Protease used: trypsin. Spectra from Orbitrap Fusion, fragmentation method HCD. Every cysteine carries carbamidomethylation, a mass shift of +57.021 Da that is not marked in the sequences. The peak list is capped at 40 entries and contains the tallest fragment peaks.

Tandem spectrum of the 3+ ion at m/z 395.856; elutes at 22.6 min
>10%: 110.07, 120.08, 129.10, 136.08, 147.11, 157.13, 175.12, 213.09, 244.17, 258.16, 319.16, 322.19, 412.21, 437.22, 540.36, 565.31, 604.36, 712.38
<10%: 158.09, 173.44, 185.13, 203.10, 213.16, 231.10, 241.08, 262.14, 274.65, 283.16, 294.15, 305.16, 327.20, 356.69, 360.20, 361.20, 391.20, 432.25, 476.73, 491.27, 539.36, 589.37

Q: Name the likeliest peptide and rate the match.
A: {"NTEEFKDFR": "high"}

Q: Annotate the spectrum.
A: 322.19 [y2], 437.22 [y3], 120.08 [F immonium], 175.12 [y1], 565.31 [y4], 412.21 [y6-18^2], 712.38 [y5], 391.20 [int FKD], 274.65 [y4-17^2], 476.73 [y7-18^2], 356.69 [y5^2], 305.16 [y2-17], 158.09 [y1-17], 283.16 [y4^2]

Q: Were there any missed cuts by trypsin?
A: Missed cleavages: 1; C-terminal to K6.

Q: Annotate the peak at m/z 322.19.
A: m/z 322.19 represents y2, namely the last 2 residues (FR), charge 1+.

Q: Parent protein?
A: phosphoserine phosphatase (HMPREF0397_1812, D5RF54), residues 129 to 137.